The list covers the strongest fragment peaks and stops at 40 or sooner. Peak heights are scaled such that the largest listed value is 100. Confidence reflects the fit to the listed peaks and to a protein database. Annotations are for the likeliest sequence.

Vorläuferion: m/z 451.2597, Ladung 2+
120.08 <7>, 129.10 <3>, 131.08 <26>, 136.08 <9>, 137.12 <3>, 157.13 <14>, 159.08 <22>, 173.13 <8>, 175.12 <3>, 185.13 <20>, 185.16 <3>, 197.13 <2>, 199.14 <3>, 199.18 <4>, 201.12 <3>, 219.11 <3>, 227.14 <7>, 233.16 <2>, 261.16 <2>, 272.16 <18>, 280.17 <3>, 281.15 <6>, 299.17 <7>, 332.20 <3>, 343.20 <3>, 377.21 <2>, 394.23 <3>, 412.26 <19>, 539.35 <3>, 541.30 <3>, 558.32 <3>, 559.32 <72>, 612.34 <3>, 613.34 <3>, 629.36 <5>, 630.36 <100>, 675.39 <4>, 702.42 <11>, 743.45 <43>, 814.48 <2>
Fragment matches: 185.13 [y1 +R[Label:13C(6)15N(4)]], 299.17 [y2 +N], 412.26 [y3 +L], 559.32 [y4 +F], 280.17 [y4^2], 630.36 [y5 +A], 743.45 [y6 +L], 814.48 [y7 +A], 159.08 [b2 +SA], 272.16 [b3 +L], 343.20 [b4 +A], 613.34 [y5-17], 131.08 [a2], 219.11 [int(AF)], 233.16 [int(FL-28)], 261.16 [int(FL)], 332.20 [int(LAF)], 120.08 [immonium F]
Best candidate: SALAFLNR[Label:13C(6)15N(4)] [confident]
Mods: a heavy SILAC label on R8; Calculated mass: 900.5057 Da; Precursor error: -0.9 ppm; Share of listed intensity explained: 77%; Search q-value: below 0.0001; Neutral mass: 900.505 Da; Residues the ladder does not order: none

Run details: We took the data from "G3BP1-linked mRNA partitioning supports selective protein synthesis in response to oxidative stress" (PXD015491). Derived from Homo sapiens. Recorded for this sample: strain: PC-3; material: cells; extract: streptavidin pull-down of APEX-biotinylated proteins; silac mix: light empty-vector APEX control and heavy APEX-G3BP1. Digestion was done with trypsin. Tandem mass spectra were obtained on Orbitrap Fusion Lumos by means of HCD fragmentation.